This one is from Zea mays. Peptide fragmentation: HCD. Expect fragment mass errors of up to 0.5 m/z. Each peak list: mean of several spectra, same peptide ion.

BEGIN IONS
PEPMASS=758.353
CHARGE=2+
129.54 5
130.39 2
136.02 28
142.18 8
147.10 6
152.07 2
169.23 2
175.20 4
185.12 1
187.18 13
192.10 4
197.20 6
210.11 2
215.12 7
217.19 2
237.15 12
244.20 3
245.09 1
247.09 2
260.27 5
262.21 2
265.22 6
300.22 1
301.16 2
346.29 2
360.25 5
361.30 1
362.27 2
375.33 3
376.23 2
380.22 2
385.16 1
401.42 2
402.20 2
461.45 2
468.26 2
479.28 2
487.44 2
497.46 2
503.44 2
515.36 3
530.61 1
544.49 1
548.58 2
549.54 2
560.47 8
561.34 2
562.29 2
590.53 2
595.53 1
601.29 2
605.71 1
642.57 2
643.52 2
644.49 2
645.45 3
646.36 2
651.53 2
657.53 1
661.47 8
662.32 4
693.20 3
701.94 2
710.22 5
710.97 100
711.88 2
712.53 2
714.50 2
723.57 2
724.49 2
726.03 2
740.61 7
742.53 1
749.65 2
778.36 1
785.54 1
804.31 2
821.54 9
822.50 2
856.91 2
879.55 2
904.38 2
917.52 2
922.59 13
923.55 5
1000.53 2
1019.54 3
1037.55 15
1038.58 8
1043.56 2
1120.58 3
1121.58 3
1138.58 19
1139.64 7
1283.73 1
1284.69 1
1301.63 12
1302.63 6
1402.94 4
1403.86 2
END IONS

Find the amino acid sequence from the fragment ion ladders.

With a charge of 2+, the precursor at m/z 758.353 amounts to 1514.691 Da as a neutral molecule.

y series (read from the C-terminus; start 19.018, water plus a proton):
y1 147.10: +128.08 = K/Q
y2 260.27: +113.17 = L/I
y3 375.33: +115.06 = D
y5 560.47: +185.14 = maybe A + N, or G + K/Q; order not shown
y6 661.47: +101.00 = T
y? 821.54: +160.07 = maybe C + G; order not shown
y? 922.59: +101.05 = T
y? 1037.55: +114.96 = D
y? 1138.58: +101.03 = T
y? 1301.63: +163.05 = Y
From the final y ion to the whole peptide (MH+): 214.07 = maybe D + V, or L/I + T; order not shown

So far the sequence reads {214.07}YTDT{160.07}T{185.14}DL(K/Q), with masses in place of the unread parts. L stands for leucine or isoleucine, which have the same mass.

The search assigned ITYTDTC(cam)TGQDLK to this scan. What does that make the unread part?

The gap of 214.07 is IT, calculated 214.132.
The gap of 160.07 is C(cam), calculated 160.031.
The gap of 185.14 is GQ, calculated 185.080.
Calculated mass 1514.692 Da; observed 1514.691 Da.

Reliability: 99%
Ions assigned: 136.02 is Imm-Y, 147.10 is y1, 187.18 is a2, 197.20 is b2-H2O, 215.12 is b2, 260.27 is y2, 360.25 is b3-H2O, 361.30 is b3-H2O isotope, 375.33 is y3, 560.47 is y5, 561.34 is y5 isotope, 661.47 is y6, 662.32 is y6 isotope, 821.54 is y7, 822.50 is y7 isotope, 922.59 is y8, 923.55 is y8 isotope, 1019.54 is y9-H2O, 1037.55 is y9, 1038.58 is y9 isotope, 1120.58 is y10-H2O, 1121.58 is y10-NH3, 1138.58 is y10, 1139.64 is y10 isotope, 1301.63 is y11, 1302.63 is y11 isotope